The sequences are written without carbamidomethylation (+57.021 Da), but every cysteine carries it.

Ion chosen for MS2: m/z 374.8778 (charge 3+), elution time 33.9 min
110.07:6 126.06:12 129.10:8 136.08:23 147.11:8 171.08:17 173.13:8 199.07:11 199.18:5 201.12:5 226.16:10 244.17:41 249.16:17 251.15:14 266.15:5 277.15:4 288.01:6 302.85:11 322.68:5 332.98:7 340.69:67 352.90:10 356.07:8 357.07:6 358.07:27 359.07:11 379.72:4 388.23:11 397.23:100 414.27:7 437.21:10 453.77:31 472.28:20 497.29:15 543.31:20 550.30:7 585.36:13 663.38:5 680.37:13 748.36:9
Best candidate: ESLLHEGLPK - very high
Modified residues: none | Chemical formula: C50H83N13O16 | Precursor mass error: +3.1 ppm | From protein: Bestrophin-1 (BEST1, O76090) | Taxon: Homo sapiens | Precursor neutral mass: 1121.612 Da | Residues whose order the peaks leave open: G7-L8
Fragment matches: 147.11 (y1+), 244.17 (y2+), 414.27 (y4+), 543.31 (y5+), 680.37 (y6+), 340.69 (y6++), 397.23 (y7++), 453.77 (y8++), 302.85 (y8+++), 497.29 (y9++), 129.10 (y1-H2O+), 226.16 (y2-H2O+), 388.23 (y7-H2O++), 199.07 (b2-H2O+), 748.36 (b7-H2O+), 173.13 (int SL-CO), 201.12 (int SL), 251.15 (int LH), 437.21 (int LHEG), 110.07 (imm H)

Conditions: Source organism: Homo sapiens. Proteolytic enzyme: trypsin. MS2 fragmentation method: HCD.